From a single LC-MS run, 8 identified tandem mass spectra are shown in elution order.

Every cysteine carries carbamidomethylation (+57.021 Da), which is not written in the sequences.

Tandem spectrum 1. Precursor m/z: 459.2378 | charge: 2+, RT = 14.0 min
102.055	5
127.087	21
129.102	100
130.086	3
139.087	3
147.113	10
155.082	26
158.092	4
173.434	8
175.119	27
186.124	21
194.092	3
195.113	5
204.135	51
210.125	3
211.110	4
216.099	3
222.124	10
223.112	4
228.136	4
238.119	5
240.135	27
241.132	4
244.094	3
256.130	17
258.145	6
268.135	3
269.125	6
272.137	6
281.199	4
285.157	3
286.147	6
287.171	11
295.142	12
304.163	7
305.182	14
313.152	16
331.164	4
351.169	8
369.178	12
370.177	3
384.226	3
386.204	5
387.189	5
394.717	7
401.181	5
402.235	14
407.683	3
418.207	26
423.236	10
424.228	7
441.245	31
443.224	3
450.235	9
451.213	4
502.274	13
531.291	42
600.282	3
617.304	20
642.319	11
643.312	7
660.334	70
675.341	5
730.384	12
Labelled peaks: 175.12 y1+ +R, 304.16 y2+ +E, 418.21 y3+ +N, 531.29 y4+ +L, 660.33 y5+ +E, 394.72 y6++ +K, 258.15 b2+ +EK, 387.19 b3+ +E, 158.09 y1-NH3+, 401.18 y3-NH3+, 642.32 y5-H2O+, 643.31 y5-NH3+, 386.20 y6-NH3++, 240.14 b2-H2O+, 369.18 b3-H2O+, 102.06 a1+, 450.24 p-H2O++
Candidate sequences:
1. EKELNER | high
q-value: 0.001

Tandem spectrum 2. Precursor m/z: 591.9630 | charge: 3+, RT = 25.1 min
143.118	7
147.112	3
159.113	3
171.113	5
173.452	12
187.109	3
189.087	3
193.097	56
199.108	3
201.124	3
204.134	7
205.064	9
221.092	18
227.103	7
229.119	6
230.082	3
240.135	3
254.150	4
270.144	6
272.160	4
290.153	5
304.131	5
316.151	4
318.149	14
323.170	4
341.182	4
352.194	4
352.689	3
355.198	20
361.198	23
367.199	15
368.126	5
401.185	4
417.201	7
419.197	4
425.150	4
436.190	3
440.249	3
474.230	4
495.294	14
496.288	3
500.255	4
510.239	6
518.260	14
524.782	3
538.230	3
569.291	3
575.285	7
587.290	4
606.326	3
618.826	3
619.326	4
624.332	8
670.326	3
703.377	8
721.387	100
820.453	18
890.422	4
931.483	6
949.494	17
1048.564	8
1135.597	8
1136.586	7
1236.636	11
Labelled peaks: 147.11 y1+ +K, 204.13 y2+ +G, 367.20 y3+ +Y, 495.29 y4+ +K, 624.33 y5+ +E, 721.39 y6+ +P, 361.20 y6++, 820.45 y7+ +V, 949.49 y8+ +E, 1048.56 y9+ +V, 524.78 y9++, 1135.60 y10+ +S, 1236.64 y11+ +T, 618.83 y11++, 221.09 b2+ +GY, 368.13 b3+ +M(ox), 425.15 b4+ +G, 538.23 b5+ +I, 187.11 y2-NH3+, 606.33 y5-H2O+, 703.38 y6-H2O+, 352.19 y6-H2O++, 352.69 y6-NH3++, 931.48 y8-H2O+, 474.23 b5-CH4SO+, 575.29 b6-CH4SO+, 890.42 b9-CH4SO+, 193.10 a2+, 510.24 a5+, 143.12 int GI-CO, 171.11 int GI, 189.09 int TS, 199.11 int PE-CO, 201.12 int VE-CO, 205.06 int M(ox)G, 227.10 int PE, 229.12 int VE, 254.15 int GIT-H2O, 272.16 int GIT, 316.15 int SVE, 318.15 int M(ox)GI, 355.20 int PEK, 419.20 int M(ox)GIT, 518.26 int PEKY, 619.33 y11++ isotope
Candidate sequences:
1. GYM(ox)GITSVEVPEKYGK | high
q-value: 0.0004

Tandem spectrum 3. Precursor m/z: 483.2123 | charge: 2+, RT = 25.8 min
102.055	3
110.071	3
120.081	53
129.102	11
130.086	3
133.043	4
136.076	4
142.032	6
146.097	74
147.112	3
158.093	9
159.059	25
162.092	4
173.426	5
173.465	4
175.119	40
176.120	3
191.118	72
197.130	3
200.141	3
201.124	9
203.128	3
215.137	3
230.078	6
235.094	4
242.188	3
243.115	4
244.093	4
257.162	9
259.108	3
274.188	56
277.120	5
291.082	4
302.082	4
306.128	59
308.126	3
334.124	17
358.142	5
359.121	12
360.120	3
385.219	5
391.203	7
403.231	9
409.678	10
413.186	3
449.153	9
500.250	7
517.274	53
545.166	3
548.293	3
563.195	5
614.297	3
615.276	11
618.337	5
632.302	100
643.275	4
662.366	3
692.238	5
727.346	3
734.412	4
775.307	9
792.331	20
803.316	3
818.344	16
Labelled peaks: 175.12 y1+ +R, 403.23 y3+ +LD, 517.27 y4+ +N, 632.30 y5+ +D, 334.12 b3+ +AMM, 449.15 b4+ +D, 563.20 b5+ +N, 158.09 y1-NH3+, 385.22 y3-H2O+, 500.25 y4-NH3+, 615.28 y5-NH3+, 306.13 a3+, 176.12 y1+ isotope
Candidate sequences:
1. AMMDNLDR | fairly high
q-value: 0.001

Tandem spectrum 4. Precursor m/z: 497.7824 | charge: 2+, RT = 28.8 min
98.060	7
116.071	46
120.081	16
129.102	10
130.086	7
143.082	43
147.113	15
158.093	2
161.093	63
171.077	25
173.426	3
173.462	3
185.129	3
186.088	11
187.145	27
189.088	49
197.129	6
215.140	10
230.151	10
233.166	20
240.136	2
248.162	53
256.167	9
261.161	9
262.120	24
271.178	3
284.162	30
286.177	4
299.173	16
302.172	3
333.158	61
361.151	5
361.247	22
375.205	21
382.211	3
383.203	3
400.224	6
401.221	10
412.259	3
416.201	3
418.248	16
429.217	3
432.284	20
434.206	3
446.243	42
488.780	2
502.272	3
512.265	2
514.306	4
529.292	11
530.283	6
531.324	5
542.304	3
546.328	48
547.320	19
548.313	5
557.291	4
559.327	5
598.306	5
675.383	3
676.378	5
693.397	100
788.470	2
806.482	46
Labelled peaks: 147.11 y1+ +K, 248.16 y2+ +T, 361.25 y3+ +I, 432.28 y4+ +A, 546.33 y5+ +N, 693.40 y6+ +F, 806.48 y7+ +L, 189.09 b2+ +ST, 302.17 b3+ +L, 129.10 y1-H2O+, 130.09 y1-NH3+, 230.15 y2-H2O+, 675.38 y6-H2O+, 788.47 y7-H2O+, 171.08 b2-H2O+, 284.16 b3-H2O+, 161.09 a2+, 488.78 p-H2O++, 158.09 int NA-CO, 185.13 int AI, 186.09 int NA, 187.15 int TL-CO, 197.13 int TL-H2O, 215.14 int TL, 233.17 int LF-CO, 261.16 int LF, 262.12 int FN, 286.18 int AIT, 299.17 int NAI, 333.16 int FNA, 375.21 int LFN, 400.22 int NAIT, 446.24 int LFNA, 120.08 imm F
Candidate sequences:
1. STLFNAITK | high
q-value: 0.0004

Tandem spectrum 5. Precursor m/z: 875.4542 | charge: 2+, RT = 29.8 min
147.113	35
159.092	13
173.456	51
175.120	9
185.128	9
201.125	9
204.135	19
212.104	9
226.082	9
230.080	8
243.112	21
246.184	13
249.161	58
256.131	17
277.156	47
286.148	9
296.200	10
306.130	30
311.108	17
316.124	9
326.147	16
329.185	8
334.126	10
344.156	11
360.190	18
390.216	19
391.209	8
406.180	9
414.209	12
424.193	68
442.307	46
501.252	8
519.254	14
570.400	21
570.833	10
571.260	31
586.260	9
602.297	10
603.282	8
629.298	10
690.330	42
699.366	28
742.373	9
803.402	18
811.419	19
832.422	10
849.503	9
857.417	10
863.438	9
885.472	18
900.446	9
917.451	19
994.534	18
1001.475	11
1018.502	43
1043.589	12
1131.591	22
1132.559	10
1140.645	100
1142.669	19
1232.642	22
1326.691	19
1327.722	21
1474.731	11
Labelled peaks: 147.11 y1+ +K, 246.18 y2+ +V, 442.31 y4+ +PV, 570.40 y5+ +K, 1043.59 y9+, 1140.65 y10+ +P, 570.83 y10++, 277.16 b2+ +IY, 424.19 b3+ +M(ox), 406.18 b3-H2O+, 249.16 a2+, 256.13 int PSA, 296.20 int PVV, 159.09 imm W
Candidate sequences:
1. IYM(ox)WPSAWEKPVVK | high
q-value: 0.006

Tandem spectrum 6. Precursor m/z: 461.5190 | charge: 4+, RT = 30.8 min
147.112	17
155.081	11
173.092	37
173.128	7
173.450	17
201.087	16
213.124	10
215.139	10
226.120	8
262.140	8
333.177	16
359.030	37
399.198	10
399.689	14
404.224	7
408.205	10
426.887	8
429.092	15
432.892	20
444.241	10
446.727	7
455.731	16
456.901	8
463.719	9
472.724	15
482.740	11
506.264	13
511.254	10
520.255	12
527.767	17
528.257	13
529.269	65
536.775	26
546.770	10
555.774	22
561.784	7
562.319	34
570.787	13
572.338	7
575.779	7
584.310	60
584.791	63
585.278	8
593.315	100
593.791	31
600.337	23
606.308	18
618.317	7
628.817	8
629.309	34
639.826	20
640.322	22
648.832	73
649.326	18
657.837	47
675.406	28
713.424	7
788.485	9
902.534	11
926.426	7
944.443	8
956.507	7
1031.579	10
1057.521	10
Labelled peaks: 147.11 y1+ +K, 262.14 y2+ +D, 333.18 y3+ +A, 562.32 y5+ +TK, 675.41 y6+ +L, 788.49 y7+ +L, 902.53 y8+ +N, 1031.58 y9+ +E, 600.34 b6+, 444.24 y4-NH3+, 572.34 a6+
Candidate sequences:
1. VSDKIGVIENLLTKADK | fairly high
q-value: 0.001

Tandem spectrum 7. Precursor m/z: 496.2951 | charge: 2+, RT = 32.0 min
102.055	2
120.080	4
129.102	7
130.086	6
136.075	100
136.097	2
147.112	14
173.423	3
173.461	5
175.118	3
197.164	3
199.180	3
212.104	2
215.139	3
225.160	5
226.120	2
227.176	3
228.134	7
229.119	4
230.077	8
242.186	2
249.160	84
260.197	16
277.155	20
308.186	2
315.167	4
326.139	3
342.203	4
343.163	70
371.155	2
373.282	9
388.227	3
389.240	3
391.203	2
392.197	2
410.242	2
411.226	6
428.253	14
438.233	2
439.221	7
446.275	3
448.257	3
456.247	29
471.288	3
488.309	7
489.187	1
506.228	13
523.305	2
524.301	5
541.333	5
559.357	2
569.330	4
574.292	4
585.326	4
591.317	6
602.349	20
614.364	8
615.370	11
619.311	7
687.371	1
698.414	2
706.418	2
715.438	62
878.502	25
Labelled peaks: 147.11 y1+ +K, 260.20 y2+ +I, 373.28 y3+ +L, 488.31 y4+ +D, 602.35 y5+ +N, 715.44 y6+ +L, 878.50 y7+ +Y, 277.16 b2+ +LY, 619.31 b5+ +LND, 129.10 y1-H2O+, 130.09 y1-NH3+, 242.19 y2-H2O+, 585.33 y5-NH3+, 698.41 y6-NH3+, 249.16 a2+, 591.32 a5+, 199.18 int LI-CO, 227.18 int LI, 228.13 int LN, 229.12 int DL, 230.08 int ND, 342.20 int DLI, 343.16 int LND, 456.25 int LNDL, 506.23 int YLND, 136.08 imm Y
Candidate sequences:
1. LYLNDLIK | high
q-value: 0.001

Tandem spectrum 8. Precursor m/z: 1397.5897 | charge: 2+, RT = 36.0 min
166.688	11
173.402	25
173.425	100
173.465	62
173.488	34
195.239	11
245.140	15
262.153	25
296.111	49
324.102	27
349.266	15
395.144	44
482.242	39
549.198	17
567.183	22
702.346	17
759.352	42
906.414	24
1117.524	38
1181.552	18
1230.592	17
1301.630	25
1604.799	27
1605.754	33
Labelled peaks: 262.15 y2+ +SR, 482.24 y4+ +GY, 759.35 y7+ +GGY, 906.41 y8+ +F, 324.10 b2+ +CY, 395.14 b3+ +A, 567.18 b5+ +GD, 1117.52 y10-CH4SO+, 296.11 a2+
Candidate sequences:
1. CYAGDIAM(ox)EVSSEAIQM(ox)FGGYGYSR | fairly high
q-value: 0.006

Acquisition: The sample derives from Fusobacterium nucleatum subsp. nucleatum ATCC 23726. Experimental condition: strain: ATCC 23726. Digestion protease: trypsin. Fragment spectra were generated by HCD and measured on Orbitrap Fusion.